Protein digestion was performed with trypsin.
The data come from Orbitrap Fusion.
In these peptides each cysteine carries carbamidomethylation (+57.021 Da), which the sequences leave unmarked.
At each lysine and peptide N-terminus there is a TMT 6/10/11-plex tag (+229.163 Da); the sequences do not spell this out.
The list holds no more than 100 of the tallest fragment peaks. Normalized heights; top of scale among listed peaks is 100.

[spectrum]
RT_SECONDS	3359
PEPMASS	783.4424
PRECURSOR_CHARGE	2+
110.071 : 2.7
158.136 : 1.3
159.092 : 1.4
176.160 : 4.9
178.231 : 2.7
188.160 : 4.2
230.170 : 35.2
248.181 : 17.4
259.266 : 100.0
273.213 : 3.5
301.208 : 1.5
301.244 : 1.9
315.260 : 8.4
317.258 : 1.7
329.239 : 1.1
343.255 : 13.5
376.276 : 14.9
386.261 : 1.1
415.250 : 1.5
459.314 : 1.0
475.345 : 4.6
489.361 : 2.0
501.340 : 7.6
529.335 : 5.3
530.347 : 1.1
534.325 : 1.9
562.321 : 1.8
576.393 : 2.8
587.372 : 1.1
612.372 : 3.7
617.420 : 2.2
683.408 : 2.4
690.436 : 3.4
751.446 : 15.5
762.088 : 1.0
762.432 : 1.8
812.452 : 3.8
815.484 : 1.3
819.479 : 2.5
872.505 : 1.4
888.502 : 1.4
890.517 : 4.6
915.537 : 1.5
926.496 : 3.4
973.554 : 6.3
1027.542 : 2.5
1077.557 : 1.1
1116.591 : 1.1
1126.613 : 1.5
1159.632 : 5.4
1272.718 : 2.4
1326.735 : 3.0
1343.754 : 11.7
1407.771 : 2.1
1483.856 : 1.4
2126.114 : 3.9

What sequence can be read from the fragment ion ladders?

Since the precursor at m/z 783.4424 has charge 2+, its neutral mass is 1564.870 Da.

y ions, from the C-terminus, starting at water plus a proton (19.018):
y1 376.276: +357.258 = K(+229.16)
y2 475.345: +99.069 = V
y3 576.393: +101.048 = T
y4 690.436: +114.043 = N
y5 819.479: +129.043 = E
y6 890.517: +71.038 = A
Interval from the last y ion to the full peptide (MH+): 675.36 = a gap, left open

Reading the b ions from the N-terminus, with a proton (1.007) as the start:
b1 343.255: +342.248 = L/I with the terminal +229.16
b2 529.335: +186.080 = W

Joining the ladders at b 529.335 and y 890.517: 147.03 = M(+15.99)

We match the spectrum to LWM[Oxidation]AENTVK, calculated mass 1564.869 Da. The steps do not tell L from I, so the letters chosen there are not shown by the ladders.

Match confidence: 0.99
Fragment annotation: immonium W = 159.092; intact tag = 230.170; a1 = 315.260; b1 = 343.255; y1 = 376.276; y2 = 475.345; a2 = 501.340; b2 = 529.335; y3 = 576.393; b3-CH4SO = 612.372; b4-CH4SO = 683.408; y4 = 690.436; precursor-CH4SO^2+ = 751.446; b5-CH4SO = 812.452; y5 = 819.479; y6-H2O = 872.505; y6 = 890.517; b6-CH4SO = 926.496; y7-CH4SO = 973.554; b7-CH4SO = 1027.542; b8-CH4SO = 1126.613; y8-CH4SO = 1159.632